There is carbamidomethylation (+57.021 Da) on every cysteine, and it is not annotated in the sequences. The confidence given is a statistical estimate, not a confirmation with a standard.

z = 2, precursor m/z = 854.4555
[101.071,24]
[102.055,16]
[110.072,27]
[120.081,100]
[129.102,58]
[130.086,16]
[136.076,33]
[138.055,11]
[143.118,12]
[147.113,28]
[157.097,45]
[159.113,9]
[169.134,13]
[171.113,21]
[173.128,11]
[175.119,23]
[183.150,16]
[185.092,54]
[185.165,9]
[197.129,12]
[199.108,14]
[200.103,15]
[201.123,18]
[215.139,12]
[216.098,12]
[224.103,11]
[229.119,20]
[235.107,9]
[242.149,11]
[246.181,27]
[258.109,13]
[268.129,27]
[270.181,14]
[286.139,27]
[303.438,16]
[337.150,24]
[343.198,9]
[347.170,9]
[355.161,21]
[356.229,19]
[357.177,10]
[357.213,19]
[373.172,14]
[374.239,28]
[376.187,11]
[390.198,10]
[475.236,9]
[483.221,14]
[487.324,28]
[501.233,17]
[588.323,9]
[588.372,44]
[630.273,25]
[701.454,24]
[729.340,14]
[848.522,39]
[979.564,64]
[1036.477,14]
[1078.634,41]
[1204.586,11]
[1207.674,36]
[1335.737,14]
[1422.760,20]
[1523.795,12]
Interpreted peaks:
- 101.07: imm(Q)
- 102.06: imm(E)
- 120.08: imm(F)
- 129.10: y1-H2O
- 130.09: y1-NH3
- 147.11: y1
- 157.10: a2
- 171.11: PT-CO internal
- 185.09: b2
- 197.13: LT-H2O internal
- 199.11: PT internal
- 201.12: EV-CO internal
- 215.14: LT internal
- 216.10: SQ internal
- 229.12: EV internal
- 242.15: IQ internal
- 246.18: y2
- 258.11: QE internal
- 268.13: b3-H2O
- 286.14: b3
- 343.20: TIQ internal
- 355.16: b4-H2O
- 356.23: y3-H2O
- 357.18: QEV internal
- 357.21: y3-NH3
- 373.17: b4
- 374.24: y3
- 483.22: b5-H2O
- 487.32: y4
- 501.23: b5
- 588.37: y5
- 630.27: b6
- 701.45: y6
- 729.34: b7
- 848.52: y7
- 979.56: y8
- 1078.63: y9
- 1207.67: y10
- 1335.74: y11
- 1422.76: y12
Rank 1: SPTSQEVMFLTIQVK - 0.99
Modifications: none | Calculated monoisotopic mass: 1706.8913 Da | Mass error: +3.0 ppm | Explained intensity: 76% | Bond coverage: 13 of 14 | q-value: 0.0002 | Species: Bos taurus | Observed mass: 1706.896 Da | Order not fixed by the main ion series: S1-P2

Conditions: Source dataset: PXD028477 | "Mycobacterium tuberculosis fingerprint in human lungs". Species in the dataset: Homo sapiens and Mycobacterium tuberculosis H37Rv. The sample: material: exhaled breath condensate; extract: total protein, trypsin digest. The protein sample was treated with trypsin for digestion. Note that the instrument was Q Exactive HF-X.